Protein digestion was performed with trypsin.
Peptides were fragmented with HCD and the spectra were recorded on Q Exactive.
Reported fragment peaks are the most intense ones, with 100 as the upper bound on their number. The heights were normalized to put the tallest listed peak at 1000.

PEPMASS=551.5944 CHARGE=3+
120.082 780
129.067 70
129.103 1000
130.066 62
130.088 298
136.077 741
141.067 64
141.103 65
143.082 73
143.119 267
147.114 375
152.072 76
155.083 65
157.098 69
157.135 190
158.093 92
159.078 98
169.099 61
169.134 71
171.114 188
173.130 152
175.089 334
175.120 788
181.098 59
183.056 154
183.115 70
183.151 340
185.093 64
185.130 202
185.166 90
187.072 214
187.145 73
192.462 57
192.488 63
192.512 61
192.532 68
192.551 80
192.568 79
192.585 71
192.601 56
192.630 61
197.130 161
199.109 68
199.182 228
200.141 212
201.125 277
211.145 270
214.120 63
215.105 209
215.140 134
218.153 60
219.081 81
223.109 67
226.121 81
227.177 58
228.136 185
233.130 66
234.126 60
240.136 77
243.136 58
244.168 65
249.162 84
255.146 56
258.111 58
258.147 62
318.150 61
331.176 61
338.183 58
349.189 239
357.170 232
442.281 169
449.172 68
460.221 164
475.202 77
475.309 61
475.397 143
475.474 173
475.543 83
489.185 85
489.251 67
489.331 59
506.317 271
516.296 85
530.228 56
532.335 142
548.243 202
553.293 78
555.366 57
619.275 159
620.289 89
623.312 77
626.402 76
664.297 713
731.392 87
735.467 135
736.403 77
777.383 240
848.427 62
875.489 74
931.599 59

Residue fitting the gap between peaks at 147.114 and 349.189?
The two peaks differ by 202.075; this matches tryptophan (W) with oxidation, residue mass 202.074.

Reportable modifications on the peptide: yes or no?
Yes. Modification list: oxidation on M1 and oxidation on W14.

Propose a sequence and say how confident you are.
M[+15.9949]ATEVAADALGEEW[+15.9949]K, probability 0.90

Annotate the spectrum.
129.103 → y1-H2O
130.088 → y1-NH3
147.114 → y1
155.083 → b2-CH4SO
219.081 → b2
331.176 → y2-H2O
349.189 → y2
449.172 → b4
460.221 → y3-H2O
530.228 → b5-H2O
548.243 → b5
619.275 → b6
664.297 → y5
777.383 → y6
848.427 → y7

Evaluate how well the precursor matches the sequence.
From the calculated m/z, 551.5873, an error of +12.9 ppm follows.

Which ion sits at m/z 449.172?
Ion b4 is the peak at m/z 449.172: the first 4 residues (MATE), charge 1+.

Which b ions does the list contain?
b2, b4, b5 and b6.